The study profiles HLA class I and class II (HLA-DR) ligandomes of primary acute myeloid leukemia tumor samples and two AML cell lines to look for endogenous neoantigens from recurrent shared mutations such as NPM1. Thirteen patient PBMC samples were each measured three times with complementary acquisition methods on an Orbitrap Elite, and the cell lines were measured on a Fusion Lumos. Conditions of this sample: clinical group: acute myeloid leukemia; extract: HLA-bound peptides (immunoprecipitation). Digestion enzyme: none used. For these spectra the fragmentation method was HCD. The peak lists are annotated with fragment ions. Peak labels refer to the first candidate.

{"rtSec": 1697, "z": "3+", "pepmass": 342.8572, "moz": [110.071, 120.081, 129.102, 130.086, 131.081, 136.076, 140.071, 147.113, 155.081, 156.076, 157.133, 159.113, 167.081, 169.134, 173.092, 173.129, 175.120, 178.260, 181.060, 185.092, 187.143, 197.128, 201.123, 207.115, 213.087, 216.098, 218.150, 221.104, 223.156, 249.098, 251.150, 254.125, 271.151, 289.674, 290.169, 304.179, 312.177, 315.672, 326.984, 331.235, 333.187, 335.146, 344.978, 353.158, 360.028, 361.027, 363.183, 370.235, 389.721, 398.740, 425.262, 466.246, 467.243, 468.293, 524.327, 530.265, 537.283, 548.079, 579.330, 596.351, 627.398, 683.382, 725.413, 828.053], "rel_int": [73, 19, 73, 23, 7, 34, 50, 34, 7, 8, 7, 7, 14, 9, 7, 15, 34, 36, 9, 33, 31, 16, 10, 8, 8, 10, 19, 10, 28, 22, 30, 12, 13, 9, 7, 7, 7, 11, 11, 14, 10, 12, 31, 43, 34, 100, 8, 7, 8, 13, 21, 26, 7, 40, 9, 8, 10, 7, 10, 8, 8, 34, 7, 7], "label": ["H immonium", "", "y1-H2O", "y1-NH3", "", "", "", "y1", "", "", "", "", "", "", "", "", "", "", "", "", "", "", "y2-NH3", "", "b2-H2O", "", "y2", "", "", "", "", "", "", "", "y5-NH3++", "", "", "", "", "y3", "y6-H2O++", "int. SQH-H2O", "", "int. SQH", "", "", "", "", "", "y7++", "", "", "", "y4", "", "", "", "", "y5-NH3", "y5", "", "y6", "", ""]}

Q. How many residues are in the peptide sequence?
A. Length: 9 residues.

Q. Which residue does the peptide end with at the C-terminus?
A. Lysine, K.

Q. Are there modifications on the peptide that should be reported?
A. No, there is none to report.

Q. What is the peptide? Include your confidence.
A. ETISQHIAK [0.99]

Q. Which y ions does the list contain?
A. y1, y2, y3, y4, y5, y6 and y7.

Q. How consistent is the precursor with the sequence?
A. The theoretical m/z is 342.8575, which gives an error of -0.8 ppm.